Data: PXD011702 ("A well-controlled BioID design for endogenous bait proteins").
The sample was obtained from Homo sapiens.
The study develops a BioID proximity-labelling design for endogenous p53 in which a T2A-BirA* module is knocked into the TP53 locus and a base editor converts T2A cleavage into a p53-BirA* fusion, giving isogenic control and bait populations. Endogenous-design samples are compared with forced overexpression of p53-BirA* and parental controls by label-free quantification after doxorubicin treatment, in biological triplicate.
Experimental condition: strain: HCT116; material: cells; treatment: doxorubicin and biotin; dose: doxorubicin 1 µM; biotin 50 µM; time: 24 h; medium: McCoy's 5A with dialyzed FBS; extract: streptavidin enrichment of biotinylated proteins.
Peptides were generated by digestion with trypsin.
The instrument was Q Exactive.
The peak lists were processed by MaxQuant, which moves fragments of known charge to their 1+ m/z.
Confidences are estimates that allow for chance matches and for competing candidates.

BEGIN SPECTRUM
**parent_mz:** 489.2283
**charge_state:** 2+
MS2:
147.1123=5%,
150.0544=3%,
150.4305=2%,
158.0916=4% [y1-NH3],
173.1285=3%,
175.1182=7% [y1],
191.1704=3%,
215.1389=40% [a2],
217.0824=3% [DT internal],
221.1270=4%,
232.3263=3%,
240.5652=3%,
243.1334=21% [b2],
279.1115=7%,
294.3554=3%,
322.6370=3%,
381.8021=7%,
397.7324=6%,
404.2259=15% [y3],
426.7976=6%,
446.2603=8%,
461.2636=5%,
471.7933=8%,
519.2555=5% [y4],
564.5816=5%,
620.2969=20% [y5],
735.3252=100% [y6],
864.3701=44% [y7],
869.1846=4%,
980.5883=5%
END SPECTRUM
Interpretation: LEDTDQTR
ID confidence: very high, 99%
Intensity explained: 73%
Backbone bonds with an ion: 6 of 7
Neutral mass: 976.442 Da
Order not shown by the fragments: Q6-T7